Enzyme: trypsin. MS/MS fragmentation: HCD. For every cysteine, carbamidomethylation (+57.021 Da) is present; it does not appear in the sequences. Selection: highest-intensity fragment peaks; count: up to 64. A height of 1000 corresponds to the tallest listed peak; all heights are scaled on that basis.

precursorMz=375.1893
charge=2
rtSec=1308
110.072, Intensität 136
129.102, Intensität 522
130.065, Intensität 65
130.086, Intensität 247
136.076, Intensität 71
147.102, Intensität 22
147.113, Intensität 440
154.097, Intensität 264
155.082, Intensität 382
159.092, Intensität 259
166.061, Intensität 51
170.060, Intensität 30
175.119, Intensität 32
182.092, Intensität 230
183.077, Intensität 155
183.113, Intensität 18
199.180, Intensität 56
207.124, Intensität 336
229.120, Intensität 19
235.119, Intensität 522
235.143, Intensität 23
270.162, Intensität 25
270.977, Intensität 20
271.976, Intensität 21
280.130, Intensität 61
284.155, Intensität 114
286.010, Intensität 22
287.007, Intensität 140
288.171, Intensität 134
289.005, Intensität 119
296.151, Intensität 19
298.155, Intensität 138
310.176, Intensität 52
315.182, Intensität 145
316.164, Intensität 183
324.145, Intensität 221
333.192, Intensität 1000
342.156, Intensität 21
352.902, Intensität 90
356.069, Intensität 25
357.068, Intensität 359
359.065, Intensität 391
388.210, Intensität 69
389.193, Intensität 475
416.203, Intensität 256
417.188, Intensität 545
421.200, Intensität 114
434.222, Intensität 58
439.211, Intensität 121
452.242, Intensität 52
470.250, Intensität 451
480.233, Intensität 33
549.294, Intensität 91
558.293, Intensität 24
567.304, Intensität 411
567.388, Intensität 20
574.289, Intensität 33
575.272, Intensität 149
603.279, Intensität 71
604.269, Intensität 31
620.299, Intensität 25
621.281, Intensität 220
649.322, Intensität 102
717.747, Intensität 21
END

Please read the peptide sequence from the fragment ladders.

Precursor m/z 375.1893 at 2+ works out to 748.364 Da neutral mass.

y series, C-terminal residue first, counted from water plus a proton (19.018):
y1 147.113: +128.095 = K
y2 333.192: +186.079 = W
y3 470.250: +137.058 = H
y4 567.304: +97.054 = P
Gap from the last y ion to MH+: 182.07 = a stretch of undetermined residues

From a start of one proton (1.007), the b ions read from the N-terminal end:
b 183.077: +182.070 = a stretch of undetermined residues
b 280.130: +97.053 = P
b 417.188: +137.058 = H
Remaining mass between the last b ion and MH+ - H2O: 314.17 = a mass that would fit K + W

That gives <182.070>PHWK; these steps do not settle the rest.

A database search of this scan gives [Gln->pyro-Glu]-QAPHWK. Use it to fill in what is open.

Gap 182.070 -> [Gln->pyro-Glu]-QA (182.069)
Peptide mass: 748.366 Da (calculated).

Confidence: high
Annotated peaks: 147.113: y1; 333.192: y2; 470.250: y3; 567.304: y4; 284.155: y4²⁺; 183.077: b2; 280.130: b3; 417.188: b4; 129.102: y1-H2O; 130.086: y1-NH3; 315.182: y2-H2O; 316.164: y2-NH3; 452.242: y3-H2O; 549.294: y4-H2O; 155.082: a2; 389.193: a4; 207.124: int. PH-CO; 235.119: int. PH; 296.151: int. HW-CO; 324.145: int. HW; 421.200: int. PHW; 110.072: Imm-H; 159.092: Imm-W